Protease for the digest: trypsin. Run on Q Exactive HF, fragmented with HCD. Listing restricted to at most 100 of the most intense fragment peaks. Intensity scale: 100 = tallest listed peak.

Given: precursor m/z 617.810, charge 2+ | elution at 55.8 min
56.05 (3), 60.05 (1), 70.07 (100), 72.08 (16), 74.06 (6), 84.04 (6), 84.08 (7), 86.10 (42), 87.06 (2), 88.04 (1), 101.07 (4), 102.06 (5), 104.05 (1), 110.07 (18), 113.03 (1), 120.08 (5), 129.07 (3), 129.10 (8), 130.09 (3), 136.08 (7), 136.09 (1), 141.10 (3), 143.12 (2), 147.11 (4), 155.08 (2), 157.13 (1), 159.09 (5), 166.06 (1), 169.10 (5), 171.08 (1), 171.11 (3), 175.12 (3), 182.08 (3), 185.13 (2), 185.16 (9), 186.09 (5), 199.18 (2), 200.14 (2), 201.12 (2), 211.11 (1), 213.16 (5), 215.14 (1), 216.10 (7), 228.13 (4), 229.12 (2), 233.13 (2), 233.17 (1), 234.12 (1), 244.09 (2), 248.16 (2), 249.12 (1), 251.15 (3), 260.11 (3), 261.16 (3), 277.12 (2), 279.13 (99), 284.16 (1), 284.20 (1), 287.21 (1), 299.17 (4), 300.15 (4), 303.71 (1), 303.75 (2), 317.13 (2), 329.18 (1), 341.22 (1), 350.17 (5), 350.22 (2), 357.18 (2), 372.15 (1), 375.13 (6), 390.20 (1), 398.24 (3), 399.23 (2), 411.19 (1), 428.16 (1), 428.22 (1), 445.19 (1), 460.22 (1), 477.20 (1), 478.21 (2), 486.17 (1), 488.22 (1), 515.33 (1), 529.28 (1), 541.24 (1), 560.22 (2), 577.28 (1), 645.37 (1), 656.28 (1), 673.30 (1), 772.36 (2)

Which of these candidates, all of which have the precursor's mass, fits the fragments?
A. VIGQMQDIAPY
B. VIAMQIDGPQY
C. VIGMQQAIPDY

A (VIGQMQDIAPY).

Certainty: 0.99
Interpreted peaks: 70.07 -> P immonium, 72.08 -> V immonium, 84.04 -> Q-NH3 immonium, 86.10 -> L/I immonium, 88.04 -> D immonium, 101.07 -> Q immonium, 104.05 -> M immonium, 136.08 -> Y immonium, 141.10 -> AP-CO internal, 143.12 -> IG-CO internal, 157.13 -> IA-CO internal, 169.10 -> AP internal, 171.11 -> IG internal, 182.08 -> y1, 185.13 -> IA internal, 185.16 -> a2, 186.09 -> GQ internal, 201.12 -> DI-CO internal, 213.16 -> b2, 216.10 -> QD-CO internal, 229.12 -> DI internal, 244.09 -> QD internal, 260.11 -> QM internal, 279.13 -> y2, 299.17 -> IGQ internal, 300.15 -> DIA internal, 317.13 -> GQM internal, 350.17 -> y3, 357.18 -> QDI internal, 375.13 -> MQD internal, 398.24 -> b4, 428.22 -> QDIA internal, 445.19 -> GQMQ internal, 488.22 -> MQDI internal, 529.28 -> b5, 772.36 -> b7